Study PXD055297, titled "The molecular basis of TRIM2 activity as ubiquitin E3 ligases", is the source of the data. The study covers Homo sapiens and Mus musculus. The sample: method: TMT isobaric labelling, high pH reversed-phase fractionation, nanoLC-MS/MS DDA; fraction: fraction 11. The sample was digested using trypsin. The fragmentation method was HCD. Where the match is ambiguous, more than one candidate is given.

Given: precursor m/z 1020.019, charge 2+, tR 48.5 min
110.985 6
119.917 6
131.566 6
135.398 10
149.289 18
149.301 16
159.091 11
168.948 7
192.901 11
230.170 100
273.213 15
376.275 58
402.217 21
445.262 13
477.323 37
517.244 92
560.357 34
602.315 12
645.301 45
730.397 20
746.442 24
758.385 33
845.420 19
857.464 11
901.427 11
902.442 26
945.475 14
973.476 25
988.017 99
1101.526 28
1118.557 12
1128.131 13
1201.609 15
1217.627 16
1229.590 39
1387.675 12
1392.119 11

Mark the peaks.
159.091 = imm W, 230.170 = intact tag, 376.275 = y1, 402.217 = b2, 477.323 = y2, 517.244 = b3, 560.357 = y3-CH4SO, 645.301 = b4, 746.442 = y4-CH4SO, 758.385 = b5, 845.420 = b6, 902.442 = b7, 945.475 = a8, 973.476 = b8, 988.017 = precursor-CH4SO++, 1101.526 = b9, 1229.590 = b10

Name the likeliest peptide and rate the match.
[TMT6plex]-GDDQLSGAQQWM[Oxidation]TK[TMT6plex] [99%]